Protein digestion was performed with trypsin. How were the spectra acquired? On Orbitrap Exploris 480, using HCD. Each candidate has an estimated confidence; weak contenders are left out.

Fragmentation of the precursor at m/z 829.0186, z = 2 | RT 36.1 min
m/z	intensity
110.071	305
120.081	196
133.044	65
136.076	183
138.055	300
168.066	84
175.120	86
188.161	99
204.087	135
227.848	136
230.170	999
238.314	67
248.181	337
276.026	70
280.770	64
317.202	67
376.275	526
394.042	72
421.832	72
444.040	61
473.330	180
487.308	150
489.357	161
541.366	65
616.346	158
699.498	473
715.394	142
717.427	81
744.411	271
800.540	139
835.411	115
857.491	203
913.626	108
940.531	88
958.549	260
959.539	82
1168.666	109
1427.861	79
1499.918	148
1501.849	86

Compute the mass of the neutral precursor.
Taking the proton mass 1.00728 off the m/z and then multiplying by 2 gives 1656.023 Da.

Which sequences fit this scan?
1. [+229.1629]-SK[+42.0106]EQLTPLIK[+229.1629] | 0.90

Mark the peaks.
intact tag	230.170
b1	317.202
y1	376.275
b2	487.308
y2	489.357
b3	616.346
y4	699.498
b4	744.411
y5	800.540
b5	857.491
y6	913.626
b6-H2O	940.531
b6	958.549
b8	1168.666

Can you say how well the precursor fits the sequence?
Theory gives m/z 829.0187; the error is then -0.1 ppm.

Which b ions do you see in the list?
b1, b2, b3, b4, b5, b6 and b8.

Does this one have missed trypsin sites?
Count: 0.

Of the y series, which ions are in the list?
y1, y2, y4, y5 and y6.